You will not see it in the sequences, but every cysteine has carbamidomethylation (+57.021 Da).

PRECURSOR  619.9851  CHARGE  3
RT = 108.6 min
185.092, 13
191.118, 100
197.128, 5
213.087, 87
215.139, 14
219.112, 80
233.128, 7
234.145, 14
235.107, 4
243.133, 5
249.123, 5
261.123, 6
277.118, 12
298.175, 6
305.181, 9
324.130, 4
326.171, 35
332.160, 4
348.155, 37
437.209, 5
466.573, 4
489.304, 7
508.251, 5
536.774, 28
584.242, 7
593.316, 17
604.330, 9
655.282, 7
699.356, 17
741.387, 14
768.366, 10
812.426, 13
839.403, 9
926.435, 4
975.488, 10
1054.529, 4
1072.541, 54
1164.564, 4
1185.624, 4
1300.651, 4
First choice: AFELPDLPYAHDALASK
Match probability: 0.99
PTMs: none
Calculated mass: 1856.9309 Da
Mass error: +1.4 ppm
Matched intensity: 92%
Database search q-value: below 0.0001
Protein match: Superoxide dismutase (sodB, Q5LQZ2)
Organism: Ruegeria pomeroyi
Order taken from the database: A1-F2, A13-L14, S16-K17
Interpreted peaks:
185.092: int(PD-CO)
191.118: a2
213.087: int(PD)
215.139: int(EL-CO)
219.112: b2
233.128: int(PY-CO)
234.145: y2
235.107: int(YA)
243.133: int(EL)
249.123: int(FE-CO)
261.123: int(PY)
277.118: int(FE)
305.181: y3
324.130: int(AHD)
326.171: int(LPD)
332.160: int(PYA)
348.155: b3
489.304: y5
536.774: y10 2+
584.242: int(PYAHD)
593.316: y11 2+
604.330: y6
655.282: int(PYAHDA)
699.356: y13 2+
741.387: y7
812.426: y8
975.488: y9
1054.529: y10-H2O
1072.541: y10
1185.624: y11
1300.651: y12

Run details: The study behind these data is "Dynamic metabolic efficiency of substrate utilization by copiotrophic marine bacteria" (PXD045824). Species listed for the study: Alteromonas macleodii and Ruegeria pomeroyi DSS-3. The sample: strain: DSS-3; material: cells; medium: glucose + acetate. Enzyme used for proteolysis: trypsin. Measurements were performed with Orbitrap Fusion as the instrument.